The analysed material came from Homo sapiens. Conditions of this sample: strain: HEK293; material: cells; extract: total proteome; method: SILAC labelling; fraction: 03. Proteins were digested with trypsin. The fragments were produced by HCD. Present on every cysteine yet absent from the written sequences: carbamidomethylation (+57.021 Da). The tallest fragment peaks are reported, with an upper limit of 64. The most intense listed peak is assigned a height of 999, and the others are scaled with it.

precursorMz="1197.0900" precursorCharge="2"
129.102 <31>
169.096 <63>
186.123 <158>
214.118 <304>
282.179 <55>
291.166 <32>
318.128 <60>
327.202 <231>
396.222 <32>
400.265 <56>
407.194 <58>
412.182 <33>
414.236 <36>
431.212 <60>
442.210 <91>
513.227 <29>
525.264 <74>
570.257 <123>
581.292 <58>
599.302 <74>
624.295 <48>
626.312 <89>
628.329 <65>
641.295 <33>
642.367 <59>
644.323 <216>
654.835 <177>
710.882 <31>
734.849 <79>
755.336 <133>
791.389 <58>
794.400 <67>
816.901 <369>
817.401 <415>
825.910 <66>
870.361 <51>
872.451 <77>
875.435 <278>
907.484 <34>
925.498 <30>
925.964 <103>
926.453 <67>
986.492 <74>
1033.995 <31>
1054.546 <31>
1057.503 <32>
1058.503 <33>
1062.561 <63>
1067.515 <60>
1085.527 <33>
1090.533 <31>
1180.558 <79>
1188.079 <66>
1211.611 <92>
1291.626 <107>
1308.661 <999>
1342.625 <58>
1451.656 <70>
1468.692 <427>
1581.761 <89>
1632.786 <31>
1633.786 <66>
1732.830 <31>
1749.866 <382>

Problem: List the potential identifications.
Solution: NVLSETPAICPPQNTENQRPK (confidence 99%)

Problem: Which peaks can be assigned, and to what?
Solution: 129.102 -> y1-H2O; 169.096 -> internal PA; 186.123 -> a2; 214.118 -> b2; 282.179 -> internal PAI; 318.128 -> internal SET; 327.202 -> b3; 396.222 -> b4-H2O; 400.265 -> y3; 414.236 -> b4; 431.212 -> internal LSET; 442.210 -> internal PAIC; 525.264 -> b5-H2O; 626.312 -> b6-H2O; 642.367 -> y5; 644.323 -> b6; 654.835 -> y11(2+); 734.849 -> y12(2+); 791.389 -> y13(2+); 794.400 -> b8-H2O; 872.451 -> y7; 875.435 -> y15(2+); 907.484 -> b9-H2O; 925.498 -> b9; 925.964 -> y16(2+); 986.492 -> y8; 1033.995 -> y18(2+); 1067.515 -> b10-H2O; 1085.527 -> b10; 1090.533 -> y19(2+); 1188.079 -> precursor-H2O(2+); 1211.611 -> y10; 1291.626 -> y11-NH3; 1308.661 -> y11; 1451.656 -> y12-NH3; 1468.692 -> y12; 1581.761 -> y13; 1732.830 -> y15-NH3; 1749.866 -> y15

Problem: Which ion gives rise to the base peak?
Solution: m/z 1308.661 is identified as y11, representing the last 11 residues (PPQNTENQRPK), charge 1+.

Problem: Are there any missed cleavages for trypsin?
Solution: Missed cleavages: none.

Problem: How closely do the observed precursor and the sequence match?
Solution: That is an error of -6.3 ppm, since the calculated m/z is 1197.0975.